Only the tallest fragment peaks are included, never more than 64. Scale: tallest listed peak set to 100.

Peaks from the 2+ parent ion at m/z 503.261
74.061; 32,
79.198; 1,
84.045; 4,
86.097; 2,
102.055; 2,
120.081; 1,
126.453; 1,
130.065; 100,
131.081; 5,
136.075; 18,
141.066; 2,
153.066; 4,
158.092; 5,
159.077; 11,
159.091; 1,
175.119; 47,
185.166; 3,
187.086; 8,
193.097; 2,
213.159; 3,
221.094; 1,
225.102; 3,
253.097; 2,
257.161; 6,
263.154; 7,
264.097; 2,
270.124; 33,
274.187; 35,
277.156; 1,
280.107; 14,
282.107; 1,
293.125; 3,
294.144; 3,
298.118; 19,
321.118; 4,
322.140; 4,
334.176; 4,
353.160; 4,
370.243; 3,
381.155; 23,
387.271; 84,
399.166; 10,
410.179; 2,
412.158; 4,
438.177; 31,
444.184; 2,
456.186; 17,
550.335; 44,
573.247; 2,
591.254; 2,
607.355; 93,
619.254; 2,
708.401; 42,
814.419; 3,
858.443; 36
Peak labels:
- 175.12: y1 +R
- 274.19: y2 +V
- 387.27: y3 +L
- 550.34: y4 +Y
- 607.36: y5 +G
- 708.40: y6 +T
- 298.12: b2 +[-17.0265]-QW
- 399.17: b3 +T
- 456.19: b4 +G
- 619.25: b5 +Y
- 158.09: y1-NH3
- 257.16: y2-NH3
- 370.24: y3-NH3
- 280.11: b2-H2O
- 381.16: b3-H2O
- 438.18: b4-H2O
- 84.05: a1
- 270.12: a2
- 591.25: a5
- 131.08: int(TG-CO)
- 141.07: int(TG-H2O)
- 159.08: int(TG)
- 185.17: int(LV-CO)
- 193.10: int(GY-CO)
- 213.16: int(LV)
- 221.09: int(GY)
- 277.16: int(YL)
- 322.14: int(TGY)
- 334.18: int(GYL)
- 74.06: immonium T
- 86.10: immonium L/I
- 136.08: immonium Y
- 159.09: immonium W
Sequence: [-17.0265]-QWTGYLVR
Assignment confidence: 0.99
Elemental formula: C48H68N12O12
Calculated mass: 1004.5080 Da
Bond coverage: 6 of 7
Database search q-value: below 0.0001
Protein's organism: Sordaria macrospora
Residues whose order the peaks leave open: Q1-W2

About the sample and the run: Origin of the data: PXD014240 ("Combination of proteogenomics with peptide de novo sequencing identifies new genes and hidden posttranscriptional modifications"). The sample was taken from Sordaria macrospora. Sample details: strain: R19027 (wild type); genotype: wild type; genome: PRJNA391581; material: mycelium; time: 7 days; medium: BMM liquid medium; method: trypsin digestion, pH 8. The proteins underwent trypsin digestion.